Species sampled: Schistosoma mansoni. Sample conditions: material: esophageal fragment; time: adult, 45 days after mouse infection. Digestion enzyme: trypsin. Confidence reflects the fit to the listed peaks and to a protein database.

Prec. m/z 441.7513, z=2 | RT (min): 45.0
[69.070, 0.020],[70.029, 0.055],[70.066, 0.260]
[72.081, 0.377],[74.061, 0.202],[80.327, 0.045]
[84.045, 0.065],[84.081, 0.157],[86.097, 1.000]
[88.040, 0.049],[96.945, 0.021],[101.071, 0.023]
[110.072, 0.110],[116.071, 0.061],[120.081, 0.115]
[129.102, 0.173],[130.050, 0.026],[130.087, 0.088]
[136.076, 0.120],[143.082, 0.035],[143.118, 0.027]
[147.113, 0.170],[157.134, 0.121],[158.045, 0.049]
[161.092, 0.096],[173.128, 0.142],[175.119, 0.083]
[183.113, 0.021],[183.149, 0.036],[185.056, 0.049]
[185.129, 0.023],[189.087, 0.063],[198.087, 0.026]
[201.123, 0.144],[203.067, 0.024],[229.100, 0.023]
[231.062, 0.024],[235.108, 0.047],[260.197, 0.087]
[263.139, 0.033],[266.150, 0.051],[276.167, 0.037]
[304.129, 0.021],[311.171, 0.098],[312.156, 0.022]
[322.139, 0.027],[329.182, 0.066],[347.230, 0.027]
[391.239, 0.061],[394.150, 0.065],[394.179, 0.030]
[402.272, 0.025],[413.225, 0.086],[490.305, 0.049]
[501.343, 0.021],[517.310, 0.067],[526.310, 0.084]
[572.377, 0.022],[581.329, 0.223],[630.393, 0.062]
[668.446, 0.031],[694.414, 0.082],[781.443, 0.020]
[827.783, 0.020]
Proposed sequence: TSISFSLK - very strong
Formula: C40H67N9O13; Theoretical neutral mass: 881.4858 Da; Bond coverage: 6 of 7; Residues whose order the peaks leave open: S4-F5
Explained peaks: 74.061: a1, 84.081: imm K-NH3, 86.097: imm L/I, 120.081: imm F, 129.102: y1-H2O, 130.087: y1-NH3, 147.113: y1, 161.092: a2, 189.087: b2, 260.197: y2, 304.129: int(SFS-H2O), 322.139: int(SFS), 347.230: y3, 581.329: y5, 694.414: y6, 781.443: y7